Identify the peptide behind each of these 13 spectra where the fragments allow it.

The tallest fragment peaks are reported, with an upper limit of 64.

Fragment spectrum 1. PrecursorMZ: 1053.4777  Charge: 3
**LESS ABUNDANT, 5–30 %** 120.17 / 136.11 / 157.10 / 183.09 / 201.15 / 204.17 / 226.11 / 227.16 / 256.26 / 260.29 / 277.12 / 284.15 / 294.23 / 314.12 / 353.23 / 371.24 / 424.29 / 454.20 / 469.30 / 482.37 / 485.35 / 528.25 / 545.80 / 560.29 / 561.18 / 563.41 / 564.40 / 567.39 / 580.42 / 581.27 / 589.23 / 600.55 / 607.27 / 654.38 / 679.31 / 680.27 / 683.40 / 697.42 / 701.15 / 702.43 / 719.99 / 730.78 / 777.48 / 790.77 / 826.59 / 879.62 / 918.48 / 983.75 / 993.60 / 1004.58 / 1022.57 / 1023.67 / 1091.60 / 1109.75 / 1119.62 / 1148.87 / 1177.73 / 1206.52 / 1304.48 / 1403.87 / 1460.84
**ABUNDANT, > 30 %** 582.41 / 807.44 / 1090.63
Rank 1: LSLT[Phospho]S[Phospho]DPEEGDPLALGPESPGEPQPPQLK (80%) or LS[Phospho]LTS[Phospho]DPEEGDPLALGPESPGEPQPPQLK (10%) or LS[Phospho]LT[Phospho]SDPEEGDPLALGPESPGEPQPPQLK (5%)
Protein's organism: Homo sapiens
Fragment matches for the first candidate:
m/z 183.09: b2-H2O+
m/z 201.15: b2+
m/z 260.29: y2+
m/z 314.12: b3+
m/z 371.24: y3-NH3+
m/z 485.35: y4+
m/z 545.80: y10++
m/z 564.40: y5-H2O+
m/z 582.41: y5+
m/z 679.31: b6-H3PO4+
m/z 702.43: y13++
m/z 730.78: y14++
m/z 807.44: y7+
m/z 879.62: y17++
m/z 993.60: y9+
m/z 1090.63: y10+
m/z 1091.60: y10+ isotope
m/z 1177.73: y11+
m/z 1206.52: b11-H3PO4+
m/z 1304.48: b11+
m/z 1403.87: y13+
m/z 1460.84: y14+

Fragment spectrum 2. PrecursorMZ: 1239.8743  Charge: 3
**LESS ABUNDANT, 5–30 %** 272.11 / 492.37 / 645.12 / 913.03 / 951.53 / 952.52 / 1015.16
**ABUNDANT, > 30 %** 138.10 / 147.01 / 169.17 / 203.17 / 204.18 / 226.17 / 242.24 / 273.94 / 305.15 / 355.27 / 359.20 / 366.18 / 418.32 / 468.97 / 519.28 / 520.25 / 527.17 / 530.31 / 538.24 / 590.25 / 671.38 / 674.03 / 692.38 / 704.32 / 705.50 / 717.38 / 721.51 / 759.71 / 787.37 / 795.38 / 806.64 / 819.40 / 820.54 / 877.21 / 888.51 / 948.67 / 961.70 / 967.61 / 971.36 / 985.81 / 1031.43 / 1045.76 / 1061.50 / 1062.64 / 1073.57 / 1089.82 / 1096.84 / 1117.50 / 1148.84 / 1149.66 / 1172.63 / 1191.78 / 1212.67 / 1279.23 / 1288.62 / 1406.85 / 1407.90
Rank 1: SDSSEGFLQLPHQDS[Phospho]QDSSSVGSNSLEDGQTLGTK (20%) or SDSSEGFLQLPHQDSQDS[Phospho]SSVGSNSLEDGQTLGTK (15%) or SDSSEGFLQLPHQDSQDSS[Phospho]SVGSNSLEDGQTLGTK (15%) or SDS[Phospho]SEGFLQLPHQDSQDSSSVGSNSLEDGQTLGTK (10%)
Fragment matches for the first candidate:
m/z 147.01: y1+
m/z 203.17: b2+
m/z 272.11: b3-H2O+
m/z 305.15: y3+
m/z 418.32: y4+
m/z 519.28: y5+
m/z 520.25: y5+ isotope
m/z 704.32: y7+
m/z 705.50: y7+ isotope
m/z 819.40: y8+
m/z 948.67: y9+
m/z 951.53: b9+
m/z 1061.50: y10+
m/z 1062.64: y10+ isotope
m/z 1172.63: y33+++
m/z 1279.23: y24++
m/z 1406.85: y14+
m/z 1407.90: y14+ isotope

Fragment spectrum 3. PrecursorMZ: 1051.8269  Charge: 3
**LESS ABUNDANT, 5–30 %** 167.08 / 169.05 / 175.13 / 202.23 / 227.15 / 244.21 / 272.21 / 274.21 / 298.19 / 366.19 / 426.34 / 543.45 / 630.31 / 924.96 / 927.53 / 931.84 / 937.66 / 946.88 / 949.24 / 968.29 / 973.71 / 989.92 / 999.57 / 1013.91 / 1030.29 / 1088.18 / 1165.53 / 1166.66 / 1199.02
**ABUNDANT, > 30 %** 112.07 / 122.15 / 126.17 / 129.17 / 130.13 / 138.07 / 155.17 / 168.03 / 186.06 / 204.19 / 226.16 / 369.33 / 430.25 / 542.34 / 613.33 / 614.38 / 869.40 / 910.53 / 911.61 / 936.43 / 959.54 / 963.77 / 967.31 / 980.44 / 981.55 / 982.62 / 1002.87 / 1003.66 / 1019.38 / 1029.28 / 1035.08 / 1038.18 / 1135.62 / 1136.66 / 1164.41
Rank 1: none found

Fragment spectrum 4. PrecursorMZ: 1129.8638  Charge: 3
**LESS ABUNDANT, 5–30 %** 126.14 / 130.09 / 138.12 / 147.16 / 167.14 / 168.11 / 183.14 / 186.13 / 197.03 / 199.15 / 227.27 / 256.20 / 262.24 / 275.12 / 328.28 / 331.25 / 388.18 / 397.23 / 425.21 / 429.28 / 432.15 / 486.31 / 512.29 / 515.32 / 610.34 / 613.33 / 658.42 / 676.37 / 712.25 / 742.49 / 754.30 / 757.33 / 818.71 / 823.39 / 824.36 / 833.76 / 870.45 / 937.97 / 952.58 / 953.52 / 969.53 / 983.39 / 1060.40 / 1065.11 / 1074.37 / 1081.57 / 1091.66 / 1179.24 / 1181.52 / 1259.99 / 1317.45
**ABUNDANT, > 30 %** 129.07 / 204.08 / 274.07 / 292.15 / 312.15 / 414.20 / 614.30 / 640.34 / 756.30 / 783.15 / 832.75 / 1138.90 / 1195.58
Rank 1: KSPSDVKPLPSPDTDVPLSSVEIENPETS[Phospho]DQ (80%) or KSPSDVKPLPSPDTDVPLSSVEIENPET[Phospho]SDQ (15%)
Protein's organism: Homo sapiens
Fragment matches for the first candidate:
m/z 129.07: y1-H2O+
m/z 147.16: y1+
m/z 199.15: b2-NH3+
m/z 262.24: y2+
m/z 331.25: y3-H3PO4+
m/z 429.28: y3+
m/z 432.15: y4-H3PO4+
m/z 515.32: b5+
m/z 614.30: b6+
m/z 742.49: b7+
m/z 756.30: y6+
m/z 757.33: y6+ isotope
m/z 783.15: b15++
m/z 832.75: b16++
m/z 870.45: y7+
m/z 952.58: b9+
m/z 953.52: b9+ isotope
m/z 1065.11: b21-H2O++
m/z 1074.37: b21++
m/z 1138.90: b22++
m/z 1195.58: b23++
m/z 1259.99: b24++

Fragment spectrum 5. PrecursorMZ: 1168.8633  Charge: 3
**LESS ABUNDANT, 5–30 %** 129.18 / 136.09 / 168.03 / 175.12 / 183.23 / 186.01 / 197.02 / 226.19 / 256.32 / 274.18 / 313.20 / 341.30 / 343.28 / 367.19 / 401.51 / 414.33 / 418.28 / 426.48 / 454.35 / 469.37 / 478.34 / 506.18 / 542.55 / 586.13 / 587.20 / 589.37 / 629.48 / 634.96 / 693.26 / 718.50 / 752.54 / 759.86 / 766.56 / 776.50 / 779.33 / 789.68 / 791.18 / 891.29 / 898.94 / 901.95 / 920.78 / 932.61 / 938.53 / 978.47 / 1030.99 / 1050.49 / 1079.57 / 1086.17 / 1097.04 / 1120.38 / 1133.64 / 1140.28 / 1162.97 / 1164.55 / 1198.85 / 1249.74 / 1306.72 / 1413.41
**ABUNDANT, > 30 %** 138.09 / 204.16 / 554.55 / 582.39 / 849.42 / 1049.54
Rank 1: unknown

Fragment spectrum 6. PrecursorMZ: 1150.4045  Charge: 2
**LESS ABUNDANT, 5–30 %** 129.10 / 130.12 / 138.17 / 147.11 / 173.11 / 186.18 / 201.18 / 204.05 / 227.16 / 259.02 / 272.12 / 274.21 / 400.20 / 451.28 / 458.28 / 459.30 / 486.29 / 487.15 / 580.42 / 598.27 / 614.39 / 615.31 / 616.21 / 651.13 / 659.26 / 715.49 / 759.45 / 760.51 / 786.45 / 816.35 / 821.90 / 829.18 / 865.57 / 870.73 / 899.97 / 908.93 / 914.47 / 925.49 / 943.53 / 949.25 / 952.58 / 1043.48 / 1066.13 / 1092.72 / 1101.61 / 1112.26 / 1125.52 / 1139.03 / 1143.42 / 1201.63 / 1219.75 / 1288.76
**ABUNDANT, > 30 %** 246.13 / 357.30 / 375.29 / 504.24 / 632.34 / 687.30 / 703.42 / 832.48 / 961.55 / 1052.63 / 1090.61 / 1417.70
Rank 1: AES[Phospho]SDSGAES[Phospho]EEEEAQEEVK (35%) or AESS[Phospho]DSGAES[Phospho]EEEEAQEEVK (35%) or AESSDS[Phospho]GAES[Phospho]EEEEAQEEVK (25%)
Protein's organism: Homo sapiens
Fragment matches for the first candidate:
m/z 129.10: y1-H2O+
m/z 130.12: y1-NH3+
m/z 147.11: y1+
m/z 173.11: a2+
m/z 201.18: b2+
m/z 246.13: y2+
m/z 357.30: b4-H3PO4+
m/z 375.29: y3+
m/z 486.29: y4-H2O+
m/z 504.24: y4+
m/z 614.39: y5-H2O+
m/z 616.21: b7-H3PO4+
m/z 632.34: y5+
m/z 687.30: b8-H3PO4+
m/z 703.42: y6+
m/z 816.35: b9-H3PO4+
m/z 832.48: y7+
m/z 914.47: b9+
m/z 943.53: y8-H2O+
m/z 961.55: y8+
m/z 1066.13: y19-H3PO4++
m/z 1090.61: y9+
m/z 1101.61: precursor-H3PO4++
m/z 1112.26: b11-H3PO4+
m/z 1201.63: y10-H2O+
m/z 1219.75: y10+
m/z 1288.76: y11-H3PO4+
m/z 1417.70: y12-H3PO4+

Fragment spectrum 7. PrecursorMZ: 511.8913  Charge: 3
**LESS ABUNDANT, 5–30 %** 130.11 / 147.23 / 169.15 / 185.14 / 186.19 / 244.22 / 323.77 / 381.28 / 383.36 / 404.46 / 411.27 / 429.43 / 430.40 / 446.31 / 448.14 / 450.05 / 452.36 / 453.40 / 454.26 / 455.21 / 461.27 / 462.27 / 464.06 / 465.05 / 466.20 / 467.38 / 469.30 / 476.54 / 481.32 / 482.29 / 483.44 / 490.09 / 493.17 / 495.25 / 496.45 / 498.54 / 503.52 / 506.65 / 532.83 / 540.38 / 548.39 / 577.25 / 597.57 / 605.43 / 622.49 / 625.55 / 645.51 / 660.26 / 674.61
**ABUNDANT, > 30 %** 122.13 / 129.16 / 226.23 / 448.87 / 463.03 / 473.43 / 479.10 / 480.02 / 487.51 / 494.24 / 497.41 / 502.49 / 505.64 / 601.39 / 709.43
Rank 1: SRS[Phospho]PSTESQLM[Oxidation]SK (60%) or SRSPST[Phospho]ESQLM[Oxidation]SK (15%) or SRSPS[Phospho]TESQLM[Oxidation]SK (15%)
Protein's organism: Homo sapiens
Fragment matches for the first candidate:
m/z 129.16: y1-H2O+
m/z 147.23: y1+
m/z 226.23: b2-H2O+
m/z 244.22: b2+
m/z 381.28: y3+
m/z 411.27: b3+
m/z 479.10: precursor-H3PO4+++
m/z 494.24: y4+
m/z 497.41: b5-H3PO4+
m/z 577.25: b5-H2O+ or b10++
m/z 622.49: y5+
m/z 709.43: y6+

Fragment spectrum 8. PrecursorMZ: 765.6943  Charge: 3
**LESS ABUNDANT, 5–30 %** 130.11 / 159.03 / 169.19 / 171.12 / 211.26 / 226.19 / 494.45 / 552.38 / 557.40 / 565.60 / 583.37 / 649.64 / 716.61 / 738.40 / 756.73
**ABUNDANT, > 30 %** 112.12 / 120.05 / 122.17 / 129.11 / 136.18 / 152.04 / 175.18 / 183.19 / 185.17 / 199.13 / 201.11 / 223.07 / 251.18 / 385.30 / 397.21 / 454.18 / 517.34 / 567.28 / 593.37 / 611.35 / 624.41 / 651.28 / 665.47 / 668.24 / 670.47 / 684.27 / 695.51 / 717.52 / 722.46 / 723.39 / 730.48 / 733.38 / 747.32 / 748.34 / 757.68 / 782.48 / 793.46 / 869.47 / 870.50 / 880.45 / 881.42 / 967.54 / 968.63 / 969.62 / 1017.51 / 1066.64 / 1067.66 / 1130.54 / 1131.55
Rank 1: SYSTSS[Phospho]PINIVVSSAGLS[Phospho]PIR (50%) or SYS[Phospho]TSSPINIVVSSAGLS[Phospho]PIR (20%) or SYSTS[Phospho]SPINIVVSSAGLS[Phospho]PIR (15%) or SYST[Phospho]SSPINIVVSSAGLS[Phospho]PIR (10%)
Protein's organism: Homo sapiens
Fragment matches for the first candidate:
m/z 136.18: immonium Y
m/z 175.18: y1+
m/z 251.18: b2+
m/z 385.30: y3+
m/z 552.38: y4+
m/z 583.37: y11++
m/z 624.41: y6-H3PO4+
m/z 665.47: y5+
m/z 695.51: y7-H3PO4+
m/z 722.46: y6+
m/z 723.39: y6+ isotope
m/z 733.38: precursor-H3PO4+++
m/z 738.40: b15-H3PO4++
m/z 782.48: y8-H3PO4+
m/z 793.46: y7+
m/z 880.45: y8+
m/z 967.54: y9+
m/z 1017.51: b9+
m/z 1066.64: y10+
m/z 1067.66: y10+ isotope
m/z 1130.54: b10+
m/z 1131.55: b10+ isotope

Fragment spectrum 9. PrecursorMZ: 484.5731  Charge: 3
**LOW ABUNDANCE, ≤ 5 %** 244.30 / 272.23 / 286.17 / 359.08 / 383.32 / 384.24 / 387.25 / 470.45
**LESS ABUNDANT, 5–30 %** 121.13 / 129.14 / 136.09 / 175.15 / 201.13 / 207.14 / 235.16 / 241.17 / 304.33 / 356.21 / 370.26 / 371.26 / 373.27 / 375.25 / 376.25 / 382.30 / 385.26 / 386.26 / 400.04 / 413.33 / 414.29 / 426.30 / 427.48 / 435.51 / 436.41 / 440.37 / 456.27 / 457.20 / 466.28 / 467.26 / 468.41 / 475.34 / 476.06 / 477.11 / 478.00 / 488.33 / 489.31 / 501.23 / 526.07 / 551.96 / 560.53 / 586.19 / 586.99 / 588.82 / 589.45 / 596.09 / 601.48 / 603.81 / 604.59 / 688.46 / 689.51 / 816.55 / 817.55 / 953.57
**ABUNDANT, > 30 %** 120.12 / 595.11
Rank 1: FSS[Phospho]PHQSLLSIR (98%)
Mods: phosphorylation on S3
Backbone bonds with an ion: 9 of 11
Protein's organism: Homo sapiens
Fragment matches:
m/z 120.12: immonium F
m/z 175.15: y1+
m/z 207.14: a2+
m/z 235.16: b2+
m/z 375.25: y3+
m/z 376.25: y3+ isotope
m/z 426.30: b7++
m/z 477.11: y8++
m/z 488.33: y4+
m/z 489.31: y4+ isotope
m/z 526.07: y9++
m/z 560.53: y10-H3PO4++
m/z 601.48: y5+
m/z 603.81: y11-H3PO4++
m/z 688.46: y6+
m/z 689.51: y6+ isotope
m/z 816.55: y7+
m/z 817.55: y7+ isotope
m/z 953.57: y8+

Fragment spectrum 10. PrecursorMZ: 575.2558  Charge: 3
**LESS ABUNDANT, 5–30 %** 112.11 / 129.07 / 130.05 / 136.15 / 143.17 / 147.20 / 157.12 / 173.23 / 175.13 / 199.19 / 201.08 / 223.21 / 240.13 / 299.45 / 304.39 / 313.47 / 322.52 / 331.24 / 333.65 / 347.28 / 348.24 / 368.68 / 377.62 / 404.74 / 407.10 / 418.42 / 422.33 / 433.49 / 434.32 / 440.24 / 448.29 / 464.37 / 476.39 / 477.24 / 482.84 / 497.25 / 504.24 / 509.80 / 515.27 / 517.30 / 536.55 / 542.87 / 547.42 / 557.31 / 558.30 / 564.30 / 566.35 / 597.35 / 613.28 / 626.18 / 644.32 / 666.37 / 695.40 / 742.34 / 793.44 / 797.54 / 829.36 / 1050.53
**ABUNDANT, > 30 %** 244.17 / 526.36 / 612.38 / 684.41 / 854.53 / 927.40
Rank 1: RSSS[Phospho]DEQGLSYSSLK (65%) or RSS[Phospho]SDEQGLSYSSLK (25%) or RS[Phospho]SSDEQGLSYSSLK (5%)
Protein's organism: Homo sapiens
Fragment matches for the first candidate:
m/z 136.15: immonium Y
m/z 147.20: y1+
m/z 244.17: b2+
m/z 299.45: y5++
m/z 331.24: b3+
m/z 347.28: y3+
m/z 434.32: y4+
m/z 464.37: b8++
m/z 515.27: b5-H3PO4+ or b10-H3PO4++
m/z 542.87: precursor-H3PO4+++
m/z 564.30: b10++
m/z 597.35: y5+
m/z 644.32: b6-H3PO4+
m/z 666.37: y6-H2O+
m/z 684.41: y6+
m/z 742.34: b6+
m/z 797.54: y7+
m/z 829.36: b8-H3PO4+
m/z 854.53: y8+
m/z 927.40: b8+

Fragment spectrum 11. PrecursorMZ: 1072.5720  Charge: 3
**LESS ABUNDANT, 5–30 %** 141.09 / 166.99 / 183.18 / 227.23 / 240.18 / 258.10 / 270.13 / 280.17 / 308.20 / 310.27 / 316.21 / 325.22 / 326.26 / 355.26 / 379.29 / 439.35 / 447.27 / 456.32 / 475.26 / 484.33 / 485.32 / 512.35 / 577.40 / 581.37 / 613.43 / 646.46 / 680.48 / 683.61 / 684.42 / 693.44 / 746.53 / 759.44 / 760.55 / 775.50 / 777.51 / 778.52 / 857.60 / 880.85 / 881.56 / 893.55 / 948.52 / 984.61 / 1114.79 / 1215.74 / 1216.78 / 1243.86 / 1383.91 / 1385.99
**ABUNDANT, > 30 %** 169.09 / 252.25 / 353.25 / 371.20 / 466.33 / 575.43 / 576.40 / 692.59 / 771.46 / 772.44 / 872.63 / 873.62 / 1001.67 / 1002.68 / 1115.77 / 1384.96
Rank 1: unidentified

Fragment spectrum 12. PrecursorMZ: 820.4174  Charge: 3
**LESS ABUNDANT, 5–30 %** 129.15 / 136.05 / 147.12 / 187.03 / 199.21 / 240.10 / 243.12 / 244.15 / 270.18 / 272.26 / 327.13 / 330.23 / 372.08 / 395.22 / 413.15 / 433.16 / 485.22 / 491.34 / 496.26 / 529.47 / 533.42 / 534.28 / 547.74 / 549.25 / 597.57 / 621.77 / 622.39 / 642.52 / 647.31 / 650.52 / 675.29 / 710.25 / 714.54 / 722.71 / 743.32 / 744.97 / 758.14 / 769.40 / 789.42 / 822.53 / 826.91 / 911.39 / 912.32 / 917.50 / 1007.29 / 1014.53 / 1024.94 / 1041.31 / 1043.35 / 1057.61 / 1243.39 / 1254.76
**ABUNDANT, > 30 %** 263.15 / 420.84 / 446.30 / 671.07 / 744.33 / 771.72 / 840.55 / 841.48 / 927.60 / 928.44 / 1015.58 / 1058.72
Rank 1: no reliable match

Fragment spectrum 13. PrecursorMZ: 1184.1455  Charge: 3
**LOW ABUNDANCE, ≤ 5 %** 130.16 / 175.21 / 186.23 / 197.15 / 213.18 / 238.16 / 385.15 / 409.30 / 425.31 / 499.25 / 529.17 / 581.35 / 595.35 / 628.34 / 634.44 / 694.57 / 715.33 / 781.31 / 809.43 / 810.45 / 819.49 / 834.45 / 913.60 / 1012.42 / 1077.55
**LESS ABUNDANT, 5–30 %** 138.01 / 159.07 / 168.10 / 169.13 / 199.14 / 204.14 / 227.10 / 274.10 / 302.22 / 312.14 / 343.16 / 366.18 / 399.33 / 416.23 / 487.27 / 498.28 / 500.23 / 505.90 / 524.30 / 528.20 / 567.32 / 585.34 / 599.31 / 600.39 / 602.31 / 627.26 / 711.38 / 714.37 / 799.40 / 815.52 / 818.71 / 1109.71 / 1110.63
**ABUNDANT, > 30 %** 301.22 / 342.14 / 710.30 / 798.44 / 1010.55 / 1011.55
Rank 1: unidentified

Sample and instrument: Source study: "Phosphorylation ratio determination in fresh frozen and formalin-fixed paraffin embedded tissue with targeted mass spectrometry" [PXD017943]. The sample was prepared from Homo sapiens. The study tests whether targeted parallel reaction monitoring (PRM) can determine phosphorylation ratios of selected phosphosites (AHNAK, CAMK2D, EIF4B, EGFR) in formalin-fixed paraffin-embedded (FFPE) tissue as well as in fresh frozen (FF) tissue. Normal brain and glioblastoma tissues were processed in parallel as FF and FFPE, with stable isotope labelled peptide spikes and repeated processing and injections to assess reproducibility. Acquisition instrument: Orbitrap Fusion Lumos. MS2 resolution: low (0.5 m/z tolerance).